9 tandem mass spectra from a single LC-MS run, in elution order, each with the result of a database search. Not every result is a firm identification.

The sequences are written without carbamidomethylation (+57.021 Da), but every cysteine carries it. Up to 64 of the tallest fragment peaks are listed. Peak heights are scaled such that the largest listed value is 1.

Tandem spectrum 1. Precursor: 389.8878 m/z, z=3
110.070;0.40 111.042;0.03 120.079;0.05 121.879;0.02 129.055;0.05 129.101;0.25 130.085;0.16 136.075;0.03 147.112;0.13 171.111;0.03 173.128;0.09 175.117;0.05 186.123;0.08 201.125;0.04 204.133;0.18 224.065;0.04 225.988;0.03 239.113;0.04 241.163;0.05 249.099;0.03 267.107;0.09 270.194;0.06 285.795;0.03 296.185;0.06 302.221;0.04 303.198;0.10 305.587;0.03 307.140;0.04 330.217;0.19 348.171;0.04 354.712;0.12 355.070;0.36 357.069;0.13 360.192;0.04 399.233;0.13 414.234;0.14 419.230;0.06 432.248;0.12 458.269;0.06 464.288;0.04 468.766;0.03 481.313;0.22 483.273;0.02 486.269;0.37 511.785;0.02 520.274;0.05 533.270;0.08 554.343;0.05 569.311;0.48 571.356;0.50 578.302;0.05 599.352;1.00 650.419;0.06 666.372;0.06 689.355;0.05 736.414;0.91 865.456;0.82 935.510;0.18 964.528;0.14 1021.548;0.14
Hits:
1. RLESLHEVGK (99%)
Mods: none | Calculated mass: 1166.6408 Da | Precursor error: +0.7 ppm | Bond coverage: 8 of 9 | From protein: Queuosine 5'-phosphate N-glycosylase/hydrolase (Dmel\CG9752, Q9W2I2) | Residues: 149-158 | Stretches of unproven order: R1-L2
Ion assignments: 147.11 -> y1, 204.13 -> y2, 303.20 -> y3, 432.25 -> y4, 569.31 -> y5, 270.19 -> b2, 399.23 -> b3, 486.27 -> b4, 599.35 -> b5, 736.41 -> b6, 865.46 -> b7, 964.53 -> b8, 1021.55 -> b9, 129.10 -> y1-H2O, 130.09 -> y1-NH3, 186.12 -> y2-H2O, 414.23 -> y4-H2O, 360.19 -> b6-NH3 2+, 571.36 -> a5, 173.13 -> int(SL-CO), 201.13 -> int(SL), 110.07 -> immonium H

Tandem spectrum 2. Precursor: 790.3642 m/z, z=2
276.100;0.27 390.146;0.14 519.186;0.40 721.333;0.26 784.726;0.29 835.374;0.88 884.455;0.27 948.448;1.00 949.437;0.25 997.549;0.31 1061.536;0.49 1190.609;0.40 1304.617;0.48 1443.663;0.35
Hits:
1. M[+15.9949]QNELLNNGDM[+15.9949]LR (99%)
Mods: oxidation on M1 and oxidation on M11 | Calculated mass: 1578.7130 Da | Precursor error: +0.5 ppm | Bond coverage: 6 of 12 | From protein: Ubiquilin-like protein (Ubqn, Q9VWD9) | Residues: 128-140 | Stretches of unproven order: M1-Q2, N8-R13
Ion assignments: 721.33 -> y6, 835.37 -> y7, 948.45 -> y8, 1061.54 -> y9, 1304.62 -> y11, 276.10 -> b2, 390.15 -> b3, 519.19 -> b4, 884.46 -> y8-CH4SO

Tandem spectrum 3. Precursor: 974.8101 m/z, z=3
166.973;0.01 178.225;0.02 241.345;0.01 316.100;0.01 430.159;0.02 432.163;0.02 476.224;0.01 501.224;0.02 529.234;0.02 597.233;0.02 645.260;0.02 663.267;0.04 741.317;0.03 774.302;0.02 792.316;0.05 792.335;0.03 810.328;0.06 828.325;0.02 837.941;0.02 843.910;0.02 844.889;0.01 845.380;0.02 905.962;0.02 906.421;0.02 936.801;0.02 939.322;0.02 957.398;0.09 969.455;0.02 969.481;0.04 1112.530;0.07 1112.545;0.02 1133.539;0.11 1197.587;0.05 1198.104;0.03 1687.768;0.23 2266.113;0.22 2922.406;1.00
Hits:
1. DAENVKPNQQIHAVEHPVEEEAPWR (60%)
Ion assignments: 1112.53 -> y9, 2266.11 -> y19, 1133.54 -> y19 2+, 430.16 -> b4, 529.23 -> b5, 905.96 -> b16 2+, 1197.59 -> b21 2+

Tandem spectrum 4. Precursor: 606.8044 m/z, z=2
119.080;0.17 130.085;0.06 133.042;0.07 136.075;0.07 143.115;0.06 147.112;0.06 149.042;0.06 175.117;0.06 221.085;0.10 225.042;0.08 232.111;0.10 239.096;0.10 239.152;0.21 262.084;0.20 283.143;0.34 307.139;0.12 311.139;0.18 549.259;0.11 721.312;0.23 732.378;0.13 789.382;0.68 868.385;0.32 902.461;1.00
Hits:
1. FYLGNDNLTR (90%)
Mods: none | Calculated mass: 1211.5935 Da | Precursor error: +0.6 ppm | Bond coverage: 4 of 9 | From protein: Hpr1 (Hpr1, Q9VNI8) | Residues: 447-456 | Stretches of unproven order: F1-Y2, N5-T9
Ion assignments: 175.12 -> y1, 732.38 -> y6, 789.38 -> y7, 902.46 -> y8, 311.14 -> b2, 283.14 -> a2, 136.08 -> immonium Y

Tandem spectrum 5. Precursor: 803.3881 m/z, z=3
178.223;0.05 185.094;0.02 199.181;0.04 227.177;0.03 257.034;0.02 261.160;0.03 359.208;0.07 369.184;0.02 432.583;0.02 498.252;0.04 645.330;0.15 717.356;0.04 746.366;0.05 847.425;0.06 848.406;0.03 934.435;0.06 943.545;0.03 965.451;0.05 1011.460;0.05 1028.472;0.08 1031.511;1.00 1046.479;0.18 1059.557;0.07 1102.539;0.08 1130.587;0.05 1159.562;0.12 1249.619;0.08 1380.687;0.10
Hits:
1. IIDTTEGGDSGIFAPSTTPSAENK (90%)
Mods: none | Calculated mass: 2407.1391 Da | Precursor error: +1.4 ppm | Bond coverage: 10 of 23 | From protein: Protein ref(2)P (ref(2)P, P14199) | Residues: 347-370 | Stretches of unproven order: D3-G11, P19-E22, N23-K24
Ion assignments: 261.16 -> y2, 645.33 -> y6, 746.37 -> y7, 847.43 -> y8, 934.44 -> y9, 1031.51 -> y10, 1102.54 -> y11, 1249.62 -> y12, 227.18 -> b2, 1046.48 -> b11, 1159.56 -> b12, 1028.47 -> b11-H2O, 199.18 -> a2, 185.09 -> int(PS)

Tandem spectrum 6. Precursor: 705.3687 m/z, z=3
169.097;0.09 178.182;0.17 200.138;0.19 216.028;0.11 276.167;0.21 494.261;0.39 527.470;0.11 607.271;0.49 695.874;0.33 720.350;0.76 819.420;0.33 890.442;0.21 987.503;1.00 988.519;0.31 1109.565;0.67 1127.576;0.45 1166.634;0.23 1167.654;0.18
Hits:
1. NIIVHYQTSAPAVLSEDTR (90%)
Mods: none | Calculated mass: 2113.0804 Da | Precursor error: +1.8 ppm | Bond coverage: 6 of 18 | From protein: Gametocyte-specific factor 1 homolog (arx, Q8SWX0) | Residues: 61-79 | Stretches of unproven order: N1-A10, S15-D17, T18-R19
Ion assignments: 276.17 -> y2, 607.27 -> y5, 720.35 -> y6, 819.42 -> y7, 890.44 -> y8, 987.50 -> y9, 494.26 -> y9 2+, 1127.58 -> b10, 1109.57 -> b10-H2O, 200.14 -> a2, 169.10 -> int(AP)

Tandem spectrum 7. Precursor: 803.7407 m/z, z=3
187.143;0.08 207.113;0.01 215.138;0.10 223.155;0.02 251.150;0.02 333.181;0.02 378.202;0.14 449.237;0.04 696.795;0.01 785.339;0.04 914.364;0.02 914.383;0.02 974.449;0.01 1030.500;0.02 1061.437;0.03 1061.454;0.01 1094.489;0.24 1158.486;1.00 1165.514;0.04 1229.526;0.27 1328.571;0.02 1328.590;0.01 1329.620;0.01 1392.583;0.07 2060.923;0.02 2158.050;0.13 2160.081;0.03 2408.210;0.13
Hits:
1. HIVIDGSNVALSHGNNLVFSCR (60%)
Ion assignments: 1030.50 -> y19 2+, 251.15 -> b2, 223.16 -> a2
Probable second peptide in the scan: TLYAPFECTTTM[+15.9949]R, 2+, precursor 803.87. Ions: 215.14 -> b2, 378.20 -> b3, 449.24 -> b4, 1061.44 -> y8, 1158.49 -> y9, 1229.53 -> y10, 1392.58 -> y11

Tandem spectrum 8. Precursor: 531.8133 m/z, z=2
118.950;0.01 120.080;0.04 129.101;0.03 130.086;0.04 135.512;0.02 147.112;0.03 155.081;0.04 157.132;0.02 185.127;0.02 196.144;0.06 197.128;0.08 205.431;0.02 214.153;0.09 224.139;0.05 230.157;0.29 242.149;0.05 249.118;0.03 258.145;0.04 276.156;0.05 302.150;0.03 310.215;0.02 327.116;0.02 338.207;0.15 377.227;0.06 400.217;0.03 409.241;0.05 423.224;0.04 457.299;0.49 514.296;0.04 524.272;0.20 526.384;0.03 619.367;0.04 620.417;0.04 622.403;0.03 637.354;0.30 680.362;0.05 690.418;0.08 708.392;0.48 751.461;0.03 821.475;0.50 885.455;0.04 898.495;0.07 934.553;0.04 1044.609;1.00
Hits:
1. QLLALTFEK (99%)
Mods: none | Calculated mass: 1061.6121 Da | Precursor error: -0.0 ppm | Bond coverage: 8 of 8 | From protein: alanine transaminase (Alat, Q8T9D5) | Residues: 157-165 | Stretches of unproven order: none
Ion assignments: 147.11 -> y1, 276.16 -> y2, 423.22 -> y3, 524.27 -> y4, 637.35 -> y5, 708.39 -> y6, 821.48 -> y7, 934.55 -> y8, 242.15 -> b2, 129.10 -> y1-H2O, 130.09 -> y1-NH3, 258.15 -> y2-H2O, 224.14 -> b2-H2O, 338.21 -> b3-NH3, 409.24 -> b4-NH3, 622.40 -> b6-H2O, 898.50 -> b8-H2O, 214.15 -> a2, 157.13 -> int(LA-CO), 185.13 -> int(LA), 120.08 -> immonium F

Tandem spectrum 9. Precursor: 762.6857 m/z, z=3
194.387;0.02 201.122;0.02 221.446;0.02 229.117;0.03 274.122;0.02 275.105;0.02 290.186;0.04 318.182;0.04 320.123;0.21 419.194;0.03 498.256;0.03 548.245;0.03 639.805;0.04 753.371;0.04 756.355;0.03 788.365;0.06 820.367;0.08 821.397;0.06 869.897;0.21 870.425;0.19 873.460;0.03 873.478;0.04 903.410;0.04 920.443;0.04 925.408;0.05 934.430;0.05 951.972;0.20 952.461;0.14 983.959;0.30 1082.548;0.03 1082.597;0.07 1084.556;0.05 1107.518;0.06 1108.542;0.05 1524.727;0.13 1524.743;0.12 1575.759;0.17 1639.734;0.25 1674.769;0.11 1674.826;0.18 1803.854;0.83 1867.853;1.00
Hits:
1. DGFVEVTELM[+15.9949]VDM[+15.9949]NLDRDR (60%)
Ion assignments: 1639.73 -> y13, 820.37 -> y13 2+, 869.90 -> y14 2+, 1867.85 -> y15, 934.43 -> y15 2+, 983.96 -> y16 2+, 320.12 -> b3, 419.19 -> b4, 548.25 -> b5, 1803.85 -> y15-CH4SO, 925.41 -> y15-H2O 2+, 201.12 -> int(VT), 229.12 -> int(VE)

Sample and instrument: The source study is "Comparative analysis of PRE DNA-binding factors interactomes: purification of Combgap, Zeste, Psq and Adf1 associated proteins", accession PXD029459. Derived from Drosophila melanogaster. Conditions of this sample: strain: S2 cells; material: nuclear extract; extract: immunoprecipitation eluate. The peptides come from proteins digested with trypsin. Acquisition was done on Orbitrap Fusion Lumos.